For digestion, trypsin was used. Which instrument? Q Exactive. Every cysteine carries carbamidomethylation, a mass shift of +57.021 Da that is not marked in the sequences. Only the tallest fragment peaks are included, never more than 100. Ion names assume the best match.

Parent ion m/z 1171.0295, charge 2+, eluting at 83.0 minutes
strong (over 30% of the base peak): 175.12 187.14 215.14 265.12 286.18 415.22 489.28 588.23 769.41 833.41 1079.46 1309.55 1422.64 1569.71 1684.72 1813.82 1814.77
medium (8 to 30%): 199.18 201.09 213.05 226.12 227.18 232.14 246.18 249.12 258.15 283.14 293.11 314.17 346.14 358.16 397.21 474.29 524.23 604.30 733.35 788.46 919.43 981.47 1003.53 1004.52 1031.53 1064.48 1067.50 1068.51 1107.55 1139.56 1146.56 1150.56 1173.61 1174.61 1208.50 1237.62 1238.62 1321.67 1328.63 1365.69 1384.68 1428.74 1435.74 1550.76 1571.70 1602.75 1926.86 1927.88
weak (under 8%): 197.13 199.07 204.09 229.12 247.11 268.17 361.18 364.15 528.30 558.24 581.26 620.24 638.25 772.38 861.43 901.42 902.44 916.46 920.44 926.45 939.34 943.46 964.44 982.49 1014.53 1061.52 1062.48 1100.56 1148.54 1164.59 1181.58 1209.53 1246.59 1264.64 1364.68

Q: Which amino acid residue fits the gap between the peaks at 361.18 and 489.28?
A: A difference of 128.10 is observed; it matches lysine (K), residue mass 128.09.

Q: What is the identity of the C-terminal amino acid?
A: Arginine, symbol R.

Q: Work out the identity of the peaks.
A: y1 +R 175.12, y2 +G 232.14, y3 +E 361.18, y4 +K 489.28, y5 +D 604.30, y6 +E 733.35, y8 +CW 1079.46, y9 +E 1208.50, y10 +T 1309.55, y12 +FI 1569.71, y13 +D 1684.72, y15 +LE 1926.86, b2 +TL 215.14, b3 +A 286.18, b4 +E 415.22, b5 +L 528.30, b7 +ED 772.38, b8 +F 919.43, b12 1422.64, b2-18 197.13, b3-18 268.17, b4-18 397.21, b8-18 901.42, b9-18 1014.53, a2 187.14, internal-LAE 314.17, internal-LED 358.16, y15 M+1 1927.88

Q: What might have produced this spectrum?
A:
- TLAELEDFITECWEDKEGR, 90%

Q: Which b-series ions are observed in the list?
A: b2, b3, b4, b5, b7, b8 and b12.

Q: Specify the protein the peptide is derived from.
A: Eukaryotic translation initiation factor 3 subunit C (DPMN_006469, A0A9D4MRZ6), residues 158 to 176.